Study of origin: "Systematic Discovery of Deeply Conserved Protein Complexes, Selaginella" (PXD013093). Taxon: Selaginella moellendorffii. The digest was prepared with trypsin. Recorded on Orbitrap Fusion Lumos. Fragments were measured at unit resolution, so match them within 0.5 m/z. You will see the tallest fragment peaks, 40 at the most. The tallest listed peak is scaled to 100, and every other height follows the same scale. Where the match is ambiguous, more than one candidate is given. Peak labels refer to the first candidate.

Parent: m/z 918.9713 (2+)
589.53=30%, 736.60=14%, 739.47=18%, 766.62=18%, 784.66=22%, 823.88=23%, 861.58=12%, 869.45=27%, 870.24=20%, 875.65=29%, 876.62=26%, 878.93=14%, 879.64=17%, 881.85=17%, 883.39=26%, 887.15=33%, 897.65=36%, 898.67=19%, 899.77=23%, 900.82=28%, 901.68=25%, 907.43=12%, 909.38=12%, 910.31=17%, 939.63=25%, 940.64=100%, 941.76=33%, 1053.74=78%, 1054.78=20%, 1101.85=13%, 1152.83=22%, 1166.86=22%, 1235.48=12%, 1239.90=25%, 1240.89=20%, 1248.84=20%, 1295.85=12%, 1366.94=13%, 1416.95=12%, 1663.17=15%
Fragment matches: y5 = 589.53, y6 +M(ox) = 736.60, y8 +GM(ox) = 940.64, y9 +I = 1053.74, y10 +V = 1152.83, y11 +S = 1239.90, b8 = 784.66, b9 +I = 897.65, b11 +GM(ox) = 1101.85, b12 +M(ox) = 1248.84, b14 +PA = 1416.95, b8-H2O = 766.62, b9-H2O = 879.64, precursor-H2O^2 = 910.31, b9 iso1 = 898.67, y8 iso1 = 941.76, y9 iso1 = 1054.78, y11 iso1 = 1240.89
Peptide: VQAADLSVIGM(ox)M(ox)PAFVR
Estimated confidence: 0.99
Modified residues: oxidation on M11 and oxidation on M12
Chemical formula: C80H133N21O24S2
Calculated mass: 1835.9274 Da
Bonds covered: 7 of 16
Precursor neutral mass: 1835.928 Da
Order taken from the database: V1-L6, G10-M11, P13-A14, F15-R17